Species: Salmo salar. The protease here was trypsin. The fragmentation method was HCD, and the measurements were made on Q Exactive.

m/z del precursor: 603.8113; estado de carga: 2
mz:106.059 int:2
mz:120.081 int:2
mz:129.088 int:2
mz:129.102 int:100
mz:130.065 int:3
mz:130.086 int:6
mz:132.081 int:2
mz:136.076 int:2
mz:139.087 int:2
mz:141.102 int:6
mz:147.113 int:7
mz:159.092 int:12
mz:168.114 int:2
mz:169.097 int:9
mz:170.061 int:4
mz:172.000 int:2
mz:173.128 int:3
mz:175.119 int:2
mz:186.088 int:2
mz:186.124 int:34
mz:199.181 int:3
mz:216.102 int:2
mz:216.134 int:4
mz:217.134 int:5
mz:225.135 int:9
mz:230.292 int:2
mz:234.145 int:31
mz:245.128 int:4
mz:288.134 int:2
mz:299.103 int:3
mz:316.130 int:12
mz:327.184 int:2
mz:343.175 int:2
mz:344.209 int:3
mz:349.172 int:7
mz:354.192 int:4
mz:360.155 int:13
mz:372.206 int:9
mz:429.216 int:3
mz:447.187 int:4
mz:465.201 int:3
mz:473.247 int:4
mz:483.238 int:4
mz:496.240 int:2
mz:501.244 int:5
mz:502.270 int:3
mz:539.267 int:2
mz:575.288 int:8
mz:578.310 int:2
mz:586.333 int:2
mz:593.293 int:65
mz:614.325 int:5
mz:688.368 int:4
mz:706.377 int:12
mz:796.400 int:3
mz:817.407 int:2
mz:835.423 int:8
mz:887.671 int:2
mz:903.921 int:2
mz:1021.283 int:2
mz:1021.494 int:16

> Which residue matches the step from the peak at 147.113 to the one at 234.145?
The step is 87.032; serine (S) has residue mass 87.032 and matches it.

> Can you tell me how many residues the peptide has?
Residue count: 10.

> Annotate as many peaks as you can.
147.11 y1+ | 234.15 y2+ | 349.17 y3+ | 496.24 y4+ | 593.29 y5+ | 706.38 y6+ | 835.42 y7+ | 1021.49 y8+ | 186.12 b2+ | 372.21 b3+ | 501.24 b4+ | 614.33 b5+ | 129.10 y1-H2O+ | 130.09 y1-NH3+ | 216.13 y2-H2O+ | 575.29 y5-H2O+ | 688.37 y6-H2O+ | 817.41 y7-H2O+ | 168.11 b2-H2O+ | 169.10 b2-NH3+ | 354.19 b3-H2O+ | 483.24 b4-H2O+ | 344.21 a3+ | 473.25 a4+ | 586.33 a5+ | 217.13 internal PF-CO | 245.13 internal PF | 288.13 internal WE-CO | 316.13 internal WE | 360.16 internal PFD | 429.22 internal WEI | 447.19 internal PFDS | 120.08 immonium F | 159.09 immonium W

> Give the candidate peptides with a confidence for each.
GKWEIPFDSK
ID confidence: secure, 99%
Other possibilities: none